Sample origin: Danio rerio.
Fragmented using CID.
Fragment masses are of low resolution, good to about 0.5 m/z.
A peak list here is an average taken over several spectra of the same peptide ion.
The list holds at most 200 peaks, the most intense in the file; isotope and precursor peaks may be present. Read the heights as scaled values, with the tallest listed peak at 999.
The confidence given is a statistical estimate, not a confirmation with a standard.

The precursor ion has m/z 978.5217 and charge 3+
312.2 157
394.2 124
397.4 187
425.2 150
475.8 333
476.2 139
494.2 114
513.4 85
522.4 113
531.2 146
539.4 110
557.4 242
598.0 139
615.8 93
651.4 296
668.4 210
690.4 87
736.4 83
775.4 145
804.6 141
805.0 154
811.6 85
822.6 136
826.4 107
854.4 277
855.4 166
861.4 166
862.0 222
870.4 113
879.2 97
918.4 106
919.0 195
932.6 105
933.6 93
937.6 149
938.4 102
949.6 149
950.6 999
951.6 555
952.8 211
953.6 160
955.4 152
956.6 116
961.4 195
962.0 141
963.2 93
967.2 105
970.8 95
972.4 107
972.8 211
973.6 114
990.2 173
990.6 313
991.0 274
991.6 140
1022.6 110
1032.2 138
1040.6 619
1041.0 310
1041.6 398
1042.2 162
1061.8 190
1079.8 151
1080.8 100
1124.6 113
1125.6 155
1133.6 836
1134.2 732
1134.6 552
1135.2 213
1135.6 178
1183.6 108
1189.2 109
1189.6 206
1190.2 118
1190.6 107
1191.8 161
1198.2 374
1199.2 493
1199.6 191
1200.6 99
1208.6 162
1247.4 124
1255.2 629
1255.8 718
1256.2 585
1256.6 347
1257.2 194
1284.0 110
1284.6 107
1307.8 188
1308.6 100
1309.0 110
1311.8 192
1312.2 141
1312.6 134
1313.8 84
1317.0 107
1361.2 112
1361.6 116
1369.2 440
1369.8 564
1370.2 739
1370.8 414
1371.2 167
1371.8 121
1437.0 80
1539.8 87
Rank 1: PVDINEWTGSLALTEVEEPPAKPLTVK
Conf.: confident
Monoisotopic mass: 2932.5434 Da | Intensity explained: 34% | Cleavages seen: 13 of 26 | Residues whose order the peaks leave open: P1-V2, G9-L11, A12-E15, P19-K22, P23-K27
Explained peaks: 557.4: y5 | 950.6: y9 | 475.8: y9++ | 1079.8: y10 | 1208.6: y11 | 1307.8: y12 | 861.4: y16++ | 990.2: y19++ | 1040.6: y20++ | 1133.6: y21++ | 1198.2: y22++ | 1255.2: y23++ | 1311.8: y24++ | 1369.2: y25++ | 312.2: b3 | 425.2: b4 | 854.4: b7 | 955.4: b8 | 932.6: y9-H2O | 539.4: b5 or y5-H2O | 668.4: b6 or y6-NH3 | 826.4: y15++ or a7 | 1189.2: b22++ or y22-H2O++ | 972.8: parent-H2O+++ | 855.4: b7 M+1 | 951.6: y9 M+1 | 956.6: b8 M+1 | 1080.8: y10 M+1